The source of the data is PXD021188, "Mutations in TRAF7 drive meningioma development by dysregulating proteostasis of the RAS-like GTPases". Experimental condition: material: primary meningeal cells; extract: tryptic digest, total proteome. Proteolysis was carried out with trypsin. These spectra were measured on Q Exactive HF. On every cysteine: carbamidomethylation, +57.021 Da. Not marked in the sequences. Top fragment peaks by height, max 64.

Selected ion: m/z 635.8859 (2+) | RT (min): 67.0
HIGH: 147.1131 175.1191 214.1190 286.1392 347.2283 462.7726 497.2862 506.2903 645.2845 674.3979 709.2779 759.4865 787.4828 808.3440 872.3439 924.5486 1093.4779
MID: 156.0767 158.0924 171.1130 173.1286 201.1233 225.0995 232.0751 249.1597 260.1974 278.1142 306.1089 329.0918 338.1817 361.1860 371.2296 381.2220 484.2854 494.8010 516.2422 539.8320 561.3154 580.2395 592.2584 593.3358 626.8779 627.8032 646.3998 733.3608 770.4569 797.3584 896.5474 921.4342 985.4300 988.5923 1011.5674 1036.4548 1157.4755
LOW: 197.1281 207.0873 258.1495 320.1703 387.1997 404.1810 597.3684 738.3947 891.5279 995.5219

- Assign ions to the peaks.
  - 147.1131: y1
- 260.1974: y2
- 347.2283: y3
- 484.2854: y4
- 597.3684: y5
- 561.3154: b4
- 674.3979: b5
- 787.4828: b6
- 924.5486: b7
- 462.7726: b7^2+
- 1011.5674: b8
- 506.2903: b8^2+
- 770.4569: b6-NH3
- 497.2862: b8-H2O^2+
- 646.3998: a5
- 759.4865: a6
- 896.5474: a7
- 626.8779: precursor-H2O^2+
- 320.1703: LHS-H2O internal
- 338.1817: LHS internal

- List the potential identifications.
  RQYLLLHSLK [confident]